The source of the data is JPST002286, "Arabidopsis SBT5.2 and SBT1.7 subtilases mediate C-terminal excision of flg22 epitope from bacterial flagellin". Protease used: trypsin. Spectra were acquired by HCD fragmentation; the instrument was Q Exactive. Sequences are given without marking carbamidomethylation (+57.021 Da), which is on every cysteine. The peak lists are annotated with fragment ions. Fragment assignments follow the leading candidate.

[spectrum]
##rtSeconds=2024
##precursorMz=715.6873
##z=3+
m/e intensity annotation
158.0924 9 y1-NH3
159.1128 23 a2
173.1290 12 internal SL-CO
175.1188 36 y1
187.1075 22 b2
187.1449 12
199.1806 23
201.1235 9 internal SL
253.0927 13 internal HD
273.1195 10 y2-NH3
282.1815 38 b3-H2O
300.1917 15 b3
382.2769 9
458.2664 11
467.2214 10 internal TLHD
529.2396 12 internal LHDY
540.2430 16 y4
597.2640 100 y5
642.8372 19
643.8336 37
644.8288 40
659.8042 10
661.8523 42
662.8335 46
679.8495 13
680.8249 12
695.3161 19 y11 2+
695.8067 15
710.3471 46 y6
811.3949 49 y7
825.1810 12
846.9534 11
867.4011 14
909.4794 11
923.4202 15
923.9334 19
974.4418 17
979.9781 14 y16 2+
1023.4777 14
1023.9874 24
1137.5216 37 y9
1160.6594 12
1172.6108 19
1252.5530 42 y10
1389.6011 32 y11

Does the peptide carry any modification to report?
No, none to report.

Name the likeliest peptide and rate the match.
VSLIETLHDYYTIGSYDR - confident, 99%

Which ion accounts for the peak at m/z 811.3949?
m/z 811.3949 corresponds to y7, i.e. the last 7 residues (TIGSYDR), charge 1+.

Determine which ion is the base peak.
The ion at m/z 597.2640 is y5, corresponding to the last 5 residues (GSYDR), charge 1+.

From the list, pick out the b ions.
b2 and b3.

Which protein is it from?
Beta-fructofuranosidase, insoluble isoenzyme CWINV3 (CWINV3, Q67XZ3, Arabidopsis thaliana), residues 266 to 283 (other genes whose proteins hold it: 4).